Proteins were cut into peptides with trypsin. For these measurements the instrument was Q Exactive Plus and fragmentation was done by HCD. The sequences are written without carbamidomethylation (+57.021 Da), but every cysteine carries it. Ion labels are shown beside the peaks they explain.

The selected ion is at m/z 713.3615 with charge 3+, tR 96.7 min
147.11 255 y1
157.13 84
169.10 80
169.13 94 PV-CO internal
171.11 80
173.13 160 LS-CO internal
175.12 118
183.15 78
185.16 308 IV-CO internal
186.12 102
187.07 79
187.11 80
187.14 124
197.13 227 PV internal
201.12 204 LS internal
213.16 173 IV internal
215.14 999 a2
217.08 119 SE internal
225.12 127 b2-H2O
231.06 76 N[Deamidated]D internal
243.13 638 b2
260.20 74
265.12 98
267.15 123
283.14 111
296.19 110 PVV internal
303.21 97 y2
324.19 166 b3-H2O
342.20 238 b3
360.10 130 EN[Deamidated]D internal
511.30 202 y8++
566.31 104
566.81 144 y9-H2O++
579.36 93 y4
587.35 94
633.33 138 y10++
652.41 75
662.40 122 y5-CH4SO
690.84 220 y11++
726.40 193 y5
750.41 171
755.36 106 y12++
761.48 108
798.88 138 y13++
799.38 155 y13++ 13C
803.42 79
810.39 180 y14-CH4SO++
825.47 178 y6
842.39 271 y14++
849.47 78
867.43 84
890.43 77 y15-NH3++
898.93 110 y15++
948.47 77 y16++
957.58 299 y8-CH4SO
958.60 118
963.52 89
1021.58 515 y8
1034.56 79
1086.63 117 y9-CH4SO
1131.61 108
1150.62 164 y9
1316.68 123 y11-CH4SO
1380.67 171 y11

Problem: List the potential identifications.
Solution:
  EIVLSSEN[Deamidated]DEPVVM[Oxidation]YLRK - firm

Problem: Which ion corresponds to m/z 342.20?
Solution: At m/z 342.20: b3, corresponding to the first 3 residues (EIV), charge 1+.

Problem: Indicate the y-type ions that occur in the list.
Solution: y1, y2, y4, y5, y6, y8, y9, y10, y11, y12, y13, y14, y15 and y16.